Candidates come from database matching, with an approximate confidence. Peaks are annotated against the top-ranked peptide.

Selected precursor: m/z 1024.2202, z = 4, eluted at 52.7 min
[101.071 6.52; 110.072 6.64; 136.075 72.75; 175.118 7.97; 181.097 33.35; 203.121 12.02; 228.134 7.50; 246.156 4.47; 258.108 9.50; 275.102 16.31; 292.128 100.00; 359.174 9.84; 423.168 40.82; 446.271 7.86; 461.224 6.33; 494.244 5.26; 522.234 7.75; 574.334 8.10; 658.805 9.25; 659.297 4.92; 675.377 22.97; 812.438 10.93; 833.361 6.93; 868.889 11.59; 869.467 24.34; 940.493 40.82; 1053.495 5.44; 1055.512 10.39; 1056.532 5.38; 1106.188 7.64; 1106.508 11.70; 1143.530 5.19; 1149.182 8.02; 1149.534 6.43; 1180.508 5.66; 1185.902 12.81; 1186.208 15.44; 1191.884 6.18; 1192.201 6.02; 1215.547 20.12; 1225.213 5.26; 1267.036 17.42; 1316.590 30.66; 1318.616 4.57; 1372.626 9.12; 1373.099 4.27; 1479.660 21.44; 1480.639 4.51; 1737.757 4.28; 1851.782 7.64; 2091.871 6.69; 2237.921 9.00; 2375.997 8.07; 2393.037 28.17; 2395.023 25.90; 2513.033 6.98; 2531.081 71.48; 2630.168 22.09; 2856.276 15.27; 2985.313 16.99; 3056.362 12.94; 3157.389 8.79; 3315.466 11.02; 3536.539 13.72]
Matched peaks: 175.118 (y1); 246.156 (y2); 446.271 (y4); 574.334 (y5); 675.377 (y6); 812.438 (y7); 869.467 (y8); 940.493 (y9); 1055.512 (y10); 1215.547 (y11); 1316.590 (y12); 658.805 (y12++); 1479.660 (y13); 833.361 (y15++); 868.889 (y16++); 1851.782 (y17); 2237.921 (y20); 2531.081 (y23); 2630.168 (y24); 2856.276 (y26); 2985.313 (y27); 3056.362 (y28); 3157.389 (y29); 3315.466 (y31); 292.128 (b2); 423.168 (b3); 522.234 (b4); 2091.871 (y19-NH3); 2375.997 (y22-H2O); 2513.033 (y23-H2O); 275.102 (b2-NH3); 494.244 (a4); 228.134 (int(VQ)); 258.108 (int(QE)); 359.174 (int(QMV)); 101.071 (imm(Q)); 110.072 (imm(H)); 136.075 (imm(Y))
Peptide: YQMVQEGTTAELLVHGVEQEDAGEYTC(cam)DAGHTQSIAR
Estimated confidence: near certain
Elemental formula: C171H265N49O64S2
Calculated monoisotopic mass: 4092.8429 Da
Precursor mass error: +2.1 ppm
Matched intensity: 73%
Backbone bonds with an ion: 26 of 36
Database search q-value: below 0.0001
Organism: Mus musculus
Measured neutral mass: 4092.852 Da

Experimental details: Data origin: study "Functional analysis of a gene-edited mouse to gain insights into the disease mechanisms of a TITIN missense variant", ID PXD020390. The sample was obtained from Mus musculus. Heart proteins fractionated into myofilament and cytoplasmic fractions; digestion on S-Trap 96-well plates following the manufacturer's protocol; LC-MS/MS on a Q Exactive. The sample: material: heart. Enzymatic digestion was performed using trypsin. The instrument was Q Exactive.